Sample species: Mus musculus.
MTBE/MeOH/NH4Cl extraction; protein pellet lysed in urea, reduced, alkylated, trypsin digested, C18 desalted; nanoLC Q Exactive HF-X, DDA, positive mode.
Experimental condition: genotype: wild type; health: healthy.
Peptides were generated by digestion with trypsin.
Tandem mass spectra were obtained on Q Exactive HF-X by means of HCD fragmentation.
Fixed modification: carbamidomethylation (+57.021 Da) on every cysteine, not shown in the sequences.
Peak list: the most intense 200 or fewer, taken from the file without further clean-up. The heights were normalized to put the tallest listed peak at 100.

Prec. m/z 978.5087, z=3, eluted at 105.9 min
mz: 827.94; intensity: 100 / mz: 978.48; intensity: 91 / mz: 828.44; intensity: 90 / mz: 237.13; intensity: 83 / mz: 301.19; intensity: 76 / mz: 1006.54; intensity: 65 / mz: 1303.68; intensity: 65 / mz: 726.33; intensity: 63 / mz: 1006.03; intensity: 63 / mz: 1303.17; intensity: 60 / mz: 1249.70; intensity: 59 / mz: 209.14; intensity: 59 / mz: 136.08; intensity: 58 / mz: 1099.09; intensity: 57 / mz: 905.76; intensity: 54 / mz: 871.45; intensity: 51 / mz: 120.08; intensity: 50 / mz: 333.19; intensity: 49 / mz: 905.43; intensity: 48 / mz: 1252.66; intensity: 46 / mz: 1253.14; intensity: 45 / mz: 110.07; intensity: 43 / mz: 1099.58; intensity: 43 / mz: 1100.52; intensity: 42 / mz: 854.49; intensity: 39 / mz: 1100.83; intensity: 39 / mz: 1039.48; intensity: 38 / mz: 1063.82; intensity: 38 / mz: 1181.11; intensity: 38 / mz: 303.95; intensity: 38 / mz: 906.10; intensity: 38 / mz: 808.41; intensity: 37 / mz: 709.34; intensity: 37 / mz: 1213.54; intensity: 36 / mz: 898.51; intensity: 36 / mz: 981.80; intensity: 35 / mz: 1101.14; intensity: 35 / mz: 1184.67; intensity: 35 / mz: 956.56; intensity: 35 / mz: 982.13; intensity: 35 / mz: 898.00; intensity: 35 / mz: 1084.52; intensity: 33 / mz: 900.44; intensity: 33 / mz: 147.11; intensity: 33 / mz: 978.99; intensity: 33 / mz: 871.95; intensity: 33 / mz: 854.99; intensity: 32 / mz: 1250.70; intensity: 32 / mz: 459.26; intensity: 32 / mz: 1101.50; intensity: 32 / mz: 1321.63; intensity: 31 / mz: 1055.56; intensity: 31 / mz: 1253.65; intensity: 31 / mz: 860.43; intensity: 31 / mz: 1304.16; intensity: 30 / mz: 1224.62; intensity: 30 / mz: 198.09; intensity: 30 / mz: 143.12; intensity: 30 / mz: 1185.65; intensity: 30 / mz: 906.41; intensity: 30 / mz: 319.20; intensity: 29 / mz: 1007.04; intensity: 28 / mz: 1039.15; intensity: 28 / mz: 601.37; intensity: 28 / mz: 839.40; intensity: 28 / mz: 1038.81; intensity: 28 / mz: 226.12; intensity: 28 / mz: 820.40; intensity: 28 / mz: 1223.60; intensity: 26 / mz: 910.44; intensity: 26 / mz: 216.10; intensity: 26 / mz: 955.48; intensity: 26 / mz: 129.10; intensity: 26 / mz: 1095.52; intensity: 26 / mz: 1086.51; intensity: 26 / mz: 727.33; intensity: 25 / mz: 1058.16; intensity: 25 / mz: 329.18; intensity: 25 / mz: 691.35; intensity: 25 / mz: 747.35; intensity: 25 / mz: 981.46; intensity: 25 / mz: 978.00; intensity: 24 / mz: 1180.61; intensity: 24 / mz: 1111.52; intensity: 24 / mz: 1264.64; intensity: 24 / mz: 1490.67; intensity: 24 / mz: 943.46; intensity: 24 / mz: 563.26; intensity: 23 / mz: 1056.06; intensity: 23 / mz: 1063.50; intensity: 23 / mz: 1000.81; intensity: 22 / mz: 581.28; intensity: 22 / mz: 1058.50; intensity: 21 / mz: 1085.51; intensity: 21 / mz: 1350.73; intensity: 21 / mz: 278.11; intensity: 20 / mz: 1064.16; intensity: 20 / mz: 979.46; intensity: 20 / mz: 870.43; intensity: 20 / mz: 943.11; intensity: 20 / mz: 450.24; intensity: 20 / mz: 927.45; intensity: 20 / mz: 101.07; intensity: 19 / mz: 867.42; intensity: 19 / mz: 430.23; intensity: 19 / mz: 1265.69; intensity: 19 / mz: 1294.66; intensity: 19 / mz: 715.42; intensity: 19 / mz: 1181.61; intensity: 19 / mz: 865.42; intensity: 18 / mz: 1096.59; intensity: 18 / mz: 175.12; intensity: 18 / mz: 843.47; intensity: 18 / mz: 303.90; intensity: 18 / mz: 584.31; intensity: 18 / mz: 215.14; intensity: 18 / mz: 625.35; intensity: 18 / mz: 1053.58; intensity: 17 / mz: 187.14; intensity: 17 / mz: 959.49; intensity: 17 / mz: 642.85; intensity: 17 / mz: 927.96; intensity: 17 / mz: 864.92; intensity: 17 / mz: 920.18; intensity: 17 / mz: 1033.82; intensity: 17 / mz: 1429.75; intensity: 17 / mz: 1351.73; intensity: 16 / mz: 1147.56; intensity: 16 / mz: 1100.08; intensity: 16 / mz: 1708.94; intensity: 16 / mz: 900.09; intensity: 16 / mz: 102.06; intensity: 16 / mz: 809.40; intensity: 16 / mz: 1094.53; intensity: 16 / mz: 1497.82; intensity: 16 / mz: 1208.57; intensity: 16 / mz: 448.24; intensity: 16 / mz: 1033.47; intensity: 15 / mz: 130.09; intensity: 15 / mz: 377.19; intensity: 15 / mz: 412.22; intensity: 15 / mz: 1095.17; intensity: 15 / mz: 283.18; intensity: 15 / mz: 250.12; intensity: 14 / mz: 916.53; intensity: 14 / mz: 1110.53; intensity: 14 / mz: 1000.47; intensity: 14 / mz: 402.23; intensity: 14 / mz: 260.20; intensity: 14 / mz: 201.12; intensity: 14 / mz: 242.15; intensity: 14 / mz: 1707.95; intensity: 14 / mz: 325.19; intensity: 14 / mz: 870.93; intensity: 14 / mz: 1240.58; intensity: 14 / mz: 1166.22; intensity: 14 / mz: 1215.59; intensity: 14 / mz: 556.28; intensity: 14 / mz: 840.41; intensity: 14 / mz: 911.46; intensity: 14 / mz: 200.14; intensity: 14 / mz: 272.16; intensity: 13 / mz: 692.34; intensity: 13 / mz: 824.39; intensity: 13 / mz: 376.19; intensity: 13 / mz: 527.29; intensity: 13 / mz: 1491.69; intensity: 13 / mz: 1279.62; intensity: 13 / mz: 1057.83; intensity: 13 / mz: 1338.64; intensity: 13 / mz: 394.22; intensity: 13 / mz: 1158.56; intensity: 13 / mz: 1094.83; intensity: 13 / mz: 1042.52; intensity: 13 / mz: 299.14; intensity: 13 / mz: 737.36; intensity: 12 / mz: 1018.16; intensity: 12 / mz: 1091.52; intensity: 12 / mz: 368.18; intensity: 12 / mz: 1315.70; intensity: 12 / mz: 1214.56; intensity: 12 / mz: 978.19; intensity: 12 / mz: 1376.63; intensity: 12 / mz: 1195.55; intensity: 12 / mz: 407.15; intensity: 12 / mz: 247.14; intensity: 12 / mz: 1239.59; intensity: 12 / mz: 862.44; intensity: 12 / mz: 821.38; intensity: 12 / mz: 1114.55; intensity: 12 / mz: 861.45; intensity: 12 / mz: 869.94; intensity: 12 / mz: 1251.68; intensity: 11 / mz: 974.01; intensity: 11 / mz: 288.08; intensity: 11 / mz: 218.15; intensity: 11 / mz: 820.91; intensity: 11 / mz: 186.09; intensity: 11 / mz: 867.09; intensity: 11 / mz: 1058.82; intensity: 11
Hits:
- ASGITGSYSVSESPLFTPVHLNSGLVWK - confident, 99%
Modified residues: none
Calculated monoisotopic mass: 2932.4971 Da
Precursor mass error: +2.5 ppm
Matched intensity: 27%
Bonds covered: 15 of 27
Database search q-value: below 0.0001
From protein: Mitotic interactor and substrate of PLK1 (Misp, Q9D279)
Position in protein: 560-587
Residues whose order the peaks leave open: A1-G3, G6-S7, S11-E12, P14-L15, F16-T17, P18-V19, L21-V26
Assigned peaks:
102.06	imm E
110.07	imm H
120.08	imm F
129.10	y1-H2O
130.09	y1-NH3
136.08	imm Y
147.11	y1
198.09	b3-H2O
216.10	b3
301.19	a4
329.18	b4
333.19	y2
402.23	a5
412.22	b5-H2O
430.23	b5
459.26	internal PLFT
527.29	y9^2
556.28	b7-H2O
625.35	y11^2
898.00	y16^2
905.43	b10-H2O
916.53	y8
1006.03	y18^2
1006.54	y18^2 isotope
1007.04	y18^2 2nd isotope
1053.58	y9
1055.56	y19^2
1056.06	y19^2 isotope
1099.09	y20^2
1099.58	y20^2 isotope
1100.08	y20^2 2nd isotope
1114.55	b22-NH3^2
1180.61	y21^2
1181.11	y21^2 isotope
1181.61	y21^2 2nd isotope
1249.70	y11
1250.70	y11 isotope
1294.66	y24-NH3^2
1303.17	y24^2
1303.68	y24^2 isotope
1497.82	y13
1707.95	y15
1708.94	y15 isotope
Likely co-fragmented peptide: TISPQNMDILQNPLMIK (2+), giving b2 215.14, y2 260.20, y5 601.37, y6 715.42, y8 956.56, y10 1184.67, y11 1315.70, y12 1429.75